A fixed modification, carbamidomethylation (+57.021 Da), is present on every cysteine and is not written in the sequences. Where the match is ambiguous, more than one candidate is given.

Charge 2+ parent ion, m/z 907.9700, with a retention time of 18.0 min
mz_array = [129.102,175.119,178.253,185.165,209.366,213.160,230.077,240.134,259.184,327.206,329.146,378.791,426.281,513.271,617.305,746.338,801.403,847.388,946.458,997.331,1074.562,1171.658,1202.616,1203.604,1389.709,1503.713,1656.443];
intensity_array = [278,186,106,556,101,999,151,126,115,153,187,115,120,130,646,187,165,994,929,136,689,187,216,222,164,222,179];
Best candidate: VLVNDAQKVTEGQQER with an M+1 precursor [0.55]; else VLVN(deam)DAQKVTEGQQER [0.25]; else VLVNDAQ(deam)KVTEGQQER [0.05]
Protein: Transcription intermediary factor 1-beta (TRIM28, Q13263)
Taxon: Homo sapiens
Explained peaks (best match): 175.119: y1, 185.165: a2, 213.160: b2, 230.077: internal ND, 329.146: internal VND, 617.305: y5, 746.338: y6, 801.403: y14++, 847.388: y7, 946.458: y8, 1074.562: y9, 1202.616: y10

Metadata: The biological source of the sample is Homo sapiens. The sample: material: lung tissue; clinical group: adjacent non-tumor lung; method: label-free LC-MS/MS, Q Exactive, basic reversed-phase fractionation; fraction: bRPLC fraction 06. The protein sample was treated with trypsin for digestion. Dissociation method: HCD.